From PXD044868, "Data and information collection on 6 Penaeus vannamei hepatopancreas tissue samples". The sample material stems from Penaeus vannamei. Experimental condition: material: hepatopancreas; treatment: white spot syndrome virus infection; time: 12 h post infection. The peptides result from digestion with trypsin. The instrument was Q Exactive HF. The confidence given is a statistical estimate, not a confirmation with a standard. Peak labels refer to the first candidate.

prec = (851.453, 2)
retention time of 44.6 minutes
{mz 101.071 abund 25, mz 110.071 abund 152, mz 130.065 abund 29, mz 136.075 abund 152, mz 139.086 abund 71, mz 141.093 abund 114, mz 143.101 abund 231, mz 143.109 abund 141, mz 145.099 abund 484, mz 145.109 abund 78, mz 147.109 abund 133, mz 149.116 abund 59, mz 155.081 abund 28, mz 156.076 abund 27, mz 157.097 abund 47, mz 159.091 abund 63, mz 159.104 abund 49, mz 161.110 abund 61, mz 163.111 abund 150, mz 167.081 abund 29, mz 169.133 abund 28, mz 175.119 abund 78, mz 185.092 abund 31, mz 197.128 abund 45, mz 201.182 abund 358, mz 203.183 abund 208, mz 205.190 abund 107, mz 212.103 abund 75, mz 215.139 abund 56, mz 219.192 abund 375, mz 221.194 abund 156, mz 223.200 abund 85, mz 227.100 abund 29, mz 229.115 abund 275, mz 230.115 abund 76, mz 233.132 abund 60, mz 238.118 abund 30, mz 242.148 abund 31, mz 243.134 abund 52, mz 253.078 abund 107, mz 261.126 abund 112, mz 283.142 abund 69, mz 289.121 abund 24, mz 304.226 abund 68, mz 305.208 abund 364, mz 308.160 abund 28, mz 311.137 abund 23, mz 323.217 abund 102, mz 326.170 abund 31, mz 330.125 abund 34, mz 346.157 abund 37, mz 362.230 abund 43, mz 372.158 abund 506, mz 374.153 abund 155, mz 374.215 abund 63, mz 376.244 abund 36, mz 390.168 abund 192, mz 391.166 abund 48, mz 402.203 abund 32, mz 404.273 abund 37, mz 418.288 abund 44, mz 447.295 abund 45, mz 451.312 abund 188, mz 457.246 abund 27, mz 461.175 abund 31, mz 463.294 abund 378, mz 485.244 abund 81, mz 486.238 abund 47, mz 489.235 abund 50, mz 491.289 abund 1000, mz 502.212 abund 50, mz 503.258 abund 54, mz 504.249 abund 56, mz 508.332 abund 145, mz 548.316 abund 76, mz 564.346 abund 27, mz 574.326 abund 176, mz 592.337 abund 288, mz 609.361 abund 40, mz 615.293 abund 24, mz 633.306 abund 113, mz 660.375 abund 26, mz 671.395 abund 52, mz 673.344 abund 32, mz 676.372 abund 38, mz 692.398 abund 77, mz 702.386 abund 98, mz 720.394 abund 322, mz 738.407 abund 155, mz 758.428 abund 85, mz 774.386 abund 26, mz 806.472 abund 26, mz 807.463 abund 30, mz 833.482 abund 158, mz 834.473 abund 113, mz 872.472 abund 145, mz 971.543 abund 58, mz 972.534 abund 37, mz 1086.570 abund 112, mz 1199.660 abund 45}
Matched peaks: {"136.075": "imm(Y)", "215.139": "a2", "243.134": "b2", "326.170": "b3-64", "372.158": "b3-18", "390.168": "b3", "451.312": "y1", "485.244": "b4-18", "503.258": "b4", "508.332": "y2", "671.395": "y3", "758.428": "y4", "872.472": "y5", "971.543": "y6", "1086.570": "y7", "1199.660": "y8"}
Top hit: EIM[Oxidation]LLDVNSYGK[iTRAQ8plex]
Chance of being right: 99%
Not ruled out: none
Monoisotopic mass: 1700.8962 Da
Intensity explained: 18%
Backbone bonds with an ion: 10 of 11
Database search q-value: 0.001
From protein: Gamma-interferon-inducible lysosomal thiol reductase (C7M84_018780, A0A423SGN1)
Taxon: Penaeus vannamei
Neutral mass: 1700.891 Da
Residues the ladder does not order: E1-I2